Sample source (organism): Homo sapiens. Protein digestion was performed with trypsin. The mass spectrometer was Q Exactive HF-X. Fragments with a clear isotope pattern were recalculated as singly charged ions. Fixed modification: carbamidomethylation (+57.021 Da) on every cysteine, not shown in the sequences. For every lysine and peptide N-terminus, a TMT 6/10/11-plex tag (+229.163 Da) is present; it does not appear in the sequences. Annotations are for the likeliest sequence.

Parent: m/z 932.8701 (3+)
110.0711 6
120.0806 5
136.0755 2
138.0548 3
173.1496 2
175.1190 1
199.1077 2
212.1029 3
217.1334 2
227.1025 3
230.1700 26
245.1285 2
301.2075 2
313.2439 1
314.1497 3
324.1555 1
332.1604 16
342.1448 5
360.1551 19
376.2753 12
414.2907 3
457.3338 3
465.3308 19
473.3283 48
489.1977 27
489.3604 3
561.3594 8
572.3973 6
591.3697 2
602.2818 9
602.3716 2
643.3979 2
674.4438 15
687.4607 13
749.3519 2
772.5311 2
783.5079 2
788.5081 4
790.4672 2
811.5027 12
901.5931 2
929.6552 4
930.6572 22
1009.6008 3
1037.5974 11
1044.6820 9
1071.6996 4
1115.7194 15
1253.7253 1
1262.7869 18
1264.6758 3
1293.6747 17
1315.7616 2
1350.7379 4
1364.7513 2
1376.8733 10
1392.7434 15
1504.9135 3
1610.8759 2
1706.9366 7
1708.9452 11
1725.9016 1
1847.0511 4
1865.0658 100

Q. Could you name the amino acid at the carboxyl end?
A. The residue is lysine (K).

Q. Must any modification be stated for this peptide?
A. Yes. Mods: deamidation on N13.

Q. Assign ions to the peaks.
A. 376.28 [y1] | 489.36 [y2] | 687.46 [y4] | 788.51 [y5] | 901.59 [y6] | 1071.70 [y8] | 1315.76 [y10] | 301.21 [b1] | 414.29 [b2] | 561.36 [b3] | 674.44 [b4] | 811.50 [b5] | 1037.60 [b7] | 1610.88 [b12] | 1725.90 [b13] | 572.40 [y3-H2O] | 1350.74 [b10-H2O] | 783.51 [a5] | 1009.60 [a7] | 314.15 [internal PFS-H2O] | 324.16 [internal PEP] | 332.16 [internal PFS] | 110.07 [immonium H] | 120.08 [immonium F] | 230.17 [tag ion]

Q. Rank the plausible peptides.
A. AIFLHPEPFSIEN[Deamidated]GLLTPTLK
Match probability: 0.99
Not ruled out: n/a

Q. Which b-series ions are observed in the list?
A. b1, b2, b3, b4, b5, b7, b12 and b13.

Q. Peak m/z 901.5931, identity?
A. At m/z 901.5931: y6, corresponding to the last 6 residues (LTPTLK), charge 1+.

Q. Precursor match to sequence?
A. The mass error is +0.2 ppm, as the calculated m/z is 932.8699.

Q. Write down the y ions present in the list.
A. y1, y2, y4, y5, y6, y8 and y10.